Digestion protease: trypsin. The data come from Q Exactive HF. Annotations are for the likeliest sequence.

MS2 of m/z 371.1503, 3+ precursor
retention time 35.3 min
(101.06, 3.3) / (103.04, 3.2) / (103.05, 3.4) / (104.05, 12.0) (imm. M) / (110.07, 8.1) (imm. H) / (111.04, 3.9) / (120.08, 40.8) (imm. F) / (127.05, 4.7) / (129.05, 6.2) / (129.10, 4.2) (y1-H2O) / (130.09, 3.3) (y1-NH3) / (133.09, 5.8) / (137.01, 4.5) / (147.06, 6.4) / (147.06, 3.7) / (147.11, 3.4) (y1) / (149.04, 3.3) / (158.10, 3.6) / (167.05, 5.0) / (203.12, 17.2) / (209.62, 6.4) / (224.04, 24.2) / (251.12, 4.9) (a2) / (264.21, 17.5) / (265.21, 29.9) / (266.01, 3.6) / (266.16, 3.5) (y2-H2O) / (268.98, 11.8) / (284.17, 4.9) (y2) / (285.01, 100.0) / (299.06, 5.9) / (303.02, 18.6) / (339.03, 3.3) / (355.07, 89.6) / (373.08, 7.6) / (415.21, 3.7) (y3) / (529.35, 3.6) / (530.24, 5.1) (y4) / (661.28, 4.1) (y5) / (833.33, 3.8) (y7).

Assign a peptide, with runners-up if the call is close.
#1 FMGDMDMHK: 99%

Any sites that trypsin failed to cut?
Missed cleavages: none.

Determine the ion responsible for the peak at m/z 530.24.
m/z 530.24 corresponds to y4, i.e. the last 4 residues (DMHK), charge 1+.

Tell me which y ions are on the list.
y1, y2, y3, y4, y5 and y7.